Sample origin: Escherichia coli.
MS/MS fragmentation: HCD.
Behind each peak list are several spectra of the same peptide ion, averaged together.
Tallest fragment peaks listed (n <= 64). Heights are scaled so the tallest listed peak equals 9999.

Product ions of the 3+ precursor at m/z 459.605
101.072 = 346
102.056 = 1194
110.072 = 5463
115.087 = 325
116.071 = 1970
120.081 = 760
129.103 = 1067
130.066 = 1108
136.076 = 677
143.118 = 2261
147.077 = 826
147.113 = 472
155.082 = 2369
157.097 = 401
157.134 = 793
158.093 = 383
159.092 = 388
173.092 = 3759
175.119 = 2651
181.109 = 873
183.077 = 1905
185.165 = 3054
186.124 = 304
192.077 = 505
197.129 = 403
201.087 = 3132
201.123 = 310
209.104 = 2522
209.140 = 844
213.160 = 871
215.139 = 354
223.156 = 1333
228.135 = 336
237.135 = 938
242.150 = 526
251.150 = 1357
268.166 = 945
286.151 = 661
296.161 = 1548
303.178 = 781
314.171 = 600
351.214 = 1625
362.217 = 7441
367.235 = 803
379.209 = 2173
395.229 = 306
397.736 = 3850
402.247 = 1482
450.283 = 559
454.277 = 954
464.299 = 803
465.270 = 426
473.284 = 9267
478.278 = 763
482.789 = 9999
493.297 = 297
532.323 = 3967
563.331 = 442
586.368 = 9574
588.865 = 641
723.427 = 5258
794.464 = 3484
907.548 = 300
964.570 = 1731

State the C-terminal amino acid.
R, that is, arginine.

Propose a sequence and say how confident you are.
  EALVGLAHIAVQR - very strong, 99%

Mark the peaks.
101.07 imm Q | 102.06 a1 | 110.07 imm H | 129.10 int(VG-CO) | 157.10 int(VG) | 158.09 y1-NH3 | 173.09 a2 | 175.12 y1 | 181.11 int(AH-CO) | 183.08 b2-H2O | 185.17 int(LV-CO) | 201.09 b2 | 209.10 int(AH) | 213.16 int(LV) | 223.16 int(HI-CO) | 228.14 int(VQ) | 242.15 int(GLA) | 251.15 int(HI) | 286.15 y2-NH3 | 296.16 b3-H2O | 303.18 y2 | 314.17 b3 | 362.22 y6 2+ | 379.21 int(GLAH) | 395.23 b4-H2O | 397.74 y7 2+ | 402.25 y3 | 454.28 y8 2+ | 473.28 y4 | 482.79 y9 2+ | 532.32 y10 2+ | 586.37 y5 | 588.87 y11 2+ | 723.43 y6 | 794.46 y7 | 907.55 y8 | 964.57 y9

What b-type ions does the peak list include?
b2 and b3.

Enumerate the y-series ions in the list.
y1, y2, y3, y4, y5, y6, y7, y8, y9, y10 and y11.